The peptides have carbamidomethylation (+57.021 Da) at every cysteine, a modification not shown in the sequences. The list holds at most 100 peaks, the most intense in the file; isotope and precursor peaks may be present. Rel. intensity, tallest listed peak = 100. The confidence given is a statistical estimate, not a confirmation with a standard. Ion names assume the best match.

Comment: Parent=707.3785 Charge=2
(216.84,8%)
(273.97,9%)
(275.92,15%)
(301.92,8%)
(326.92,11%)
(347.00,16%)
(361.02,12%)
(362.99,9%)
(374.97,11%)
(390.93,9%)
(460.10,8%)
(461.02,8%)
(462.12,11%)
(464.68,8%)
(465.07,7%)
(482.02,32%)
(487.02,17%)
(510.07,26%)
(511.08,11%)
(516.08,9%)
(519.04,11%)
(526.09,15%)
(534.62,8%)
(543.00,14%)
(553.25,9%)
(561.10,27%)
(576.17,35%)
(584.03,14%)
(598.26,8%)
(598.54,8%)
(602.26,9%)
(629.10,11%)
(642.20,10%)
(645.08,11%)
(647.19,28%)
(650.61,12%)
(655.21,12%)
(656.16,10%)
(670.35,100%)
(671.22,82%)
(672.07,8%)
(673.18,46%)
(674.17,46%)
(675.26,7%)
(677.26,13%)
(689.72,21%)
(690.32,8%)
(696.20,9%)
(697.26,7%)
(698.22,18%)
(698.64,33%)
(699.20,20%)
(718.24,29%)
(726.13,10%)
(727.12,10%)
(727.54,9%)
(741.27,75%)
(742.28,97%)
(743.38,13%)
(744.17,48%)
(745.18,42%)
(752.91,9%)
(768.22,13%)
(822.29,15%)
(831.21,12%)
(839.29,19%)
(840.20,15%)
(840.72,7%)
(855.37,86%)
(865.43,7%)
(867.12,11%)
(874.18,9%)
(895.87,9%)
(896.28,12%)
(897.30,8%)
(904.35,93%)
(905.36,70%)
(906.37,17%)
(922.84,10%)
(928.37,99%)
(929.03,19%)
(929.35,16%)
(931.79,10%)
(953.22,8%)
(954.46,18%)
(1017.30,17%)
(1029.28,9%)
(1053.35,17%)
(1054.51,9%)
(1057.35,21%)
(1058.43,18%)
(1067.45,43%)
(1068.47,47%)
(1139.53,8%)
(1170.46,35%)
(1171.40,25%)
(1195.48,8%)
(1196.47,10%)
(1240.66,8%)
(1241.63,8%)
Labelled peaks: 273.97 [y2], 361.02 [y3], 460.10 [y4], 670.35 [y6], 741.27 [y7], 904.35 [y8], 1067.45 [y9], 1195.48 [y11], 598.26 [y11 2+], 275.92 [b3], 347.00 [b4], 510.07 [b5], 673.18 [b6], 744.17 [b7], 954.46 [b9], 1053.35 [b10], 655.21 [b6-H2O], 726.13 [b7-H2O], 698.64 [precursor-H2O 2+], 511.08 [b5 isotope], 1054.51 [b10 isotope]
Top hit: AFGAYYAPLVSVR
Confidence: almost certain
PTMs: none
Formula: C68H100N16O17
Calculated mass: 1412.7452 Da
Precursor error: -2.0 ppm
Share of listed intensity explained: 29%
Bonds covered: 9 of 12
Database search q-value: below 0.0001
Neutral mass: 1412.742 Da
Order not shown by the fragments: A1-F2, P8-L9, V12-R13

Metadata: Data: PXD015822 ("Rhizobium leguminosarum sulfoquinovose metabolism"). This sample is of Rhizobium cf. leguminosarum origin. The sample: material: whole cell lysate; treatment: sulfoquinovose. Proteolytic enzyme: trypsin. Recorded with CID fragmentation (instrument: LTQ Orbitrap Elite). Fragment masses are of low resolution, good to about 0.5 m/z.